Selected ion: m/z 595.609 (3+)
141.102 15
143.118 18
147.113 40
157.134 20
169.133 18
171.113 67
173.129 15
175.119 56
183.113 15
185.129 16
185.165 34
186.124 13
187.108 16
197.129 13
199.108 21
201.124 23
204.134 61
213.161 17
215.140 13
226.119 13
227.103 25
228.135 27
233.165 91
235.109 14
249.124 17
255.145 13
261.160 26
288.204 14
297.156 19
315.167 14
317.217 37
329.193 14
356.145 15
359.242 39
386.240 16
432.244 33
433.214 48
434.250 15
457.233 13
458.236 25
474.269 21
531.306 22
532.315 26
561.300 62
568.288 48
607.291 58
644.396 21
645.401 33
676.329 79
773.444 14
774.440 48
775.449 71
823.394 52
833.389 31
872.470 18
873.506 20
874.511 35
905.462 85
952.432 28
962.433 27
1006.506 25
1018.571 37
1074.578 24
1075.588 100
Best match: KFAMEPEEFDSDALR
Estimated probability: 0.99
Mods: none | Formula: C78H117N19O27S | Share of listed intensity explained: 24% | Bonds covered: 9 of 14 | Source protein: Protein disulfide-isomerase A4 (Pdia4, A6K0C9) | Position in protein: 483-497 | Species: Rattus norvegicus | Precursor neutral mass: 1783.805 Da | Stretches of unproven order: K1-E5, P6-E7
Explained peaks: 676.329 = y6; 561.300 = y5; 607.291 = b5; 175.119 = y1; 823.394 = y7; 359.242 = y3; 833.389 = b7; 952.432 = y8; 962.433 = b8; 474.269 = y4; 356.145 = internal-EPE; 288.204 = y2

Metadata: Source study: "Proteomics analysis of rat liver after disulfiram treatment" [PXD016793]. The sample is from Rattus norvegicus. enzyme=trypsin. Instrument = Q Exactive; fragmentation = HCD.